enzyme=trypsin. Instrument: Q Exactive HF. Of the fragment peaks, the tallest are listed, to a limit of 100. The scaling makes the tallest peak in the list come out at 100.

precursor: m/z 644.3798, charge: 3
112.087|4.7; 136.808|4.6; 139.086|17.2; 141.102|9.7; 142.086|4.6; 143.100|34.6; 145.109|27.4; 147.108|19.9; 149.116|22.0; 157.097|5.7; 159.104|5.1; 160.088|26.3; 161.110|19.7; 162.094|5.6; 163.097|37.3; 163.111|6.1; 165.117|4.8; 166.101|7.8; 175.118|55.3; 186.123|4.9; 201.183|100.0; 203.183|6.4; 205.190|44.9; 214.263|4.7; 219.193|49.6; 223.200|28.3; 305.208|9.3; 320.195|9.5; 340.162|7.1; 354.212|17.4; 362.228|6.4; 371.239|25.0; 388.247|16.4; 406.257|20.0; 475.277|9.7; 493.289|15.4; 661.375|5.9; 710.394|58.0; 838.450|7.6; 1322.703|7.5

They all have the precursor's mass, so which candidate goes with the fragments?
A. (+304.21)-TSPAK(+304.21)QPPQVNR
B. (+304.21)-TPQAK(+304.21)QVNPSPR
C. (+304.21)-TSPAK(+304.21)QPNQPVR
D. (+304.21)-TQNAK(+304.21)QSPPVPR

Best fit: C

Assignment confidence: 99%
Assigned peaks: 710.394 y6; 175.118 y1; 371.239 y3; 406.257 b1; 354.212 y3-NH3; 493.289 b2; 475.277 b2-H2O; 838.450 y7; 340.162 internal QPN; 661.375 b4; 186.123 y3^2+; 112.087 imm. R-NH3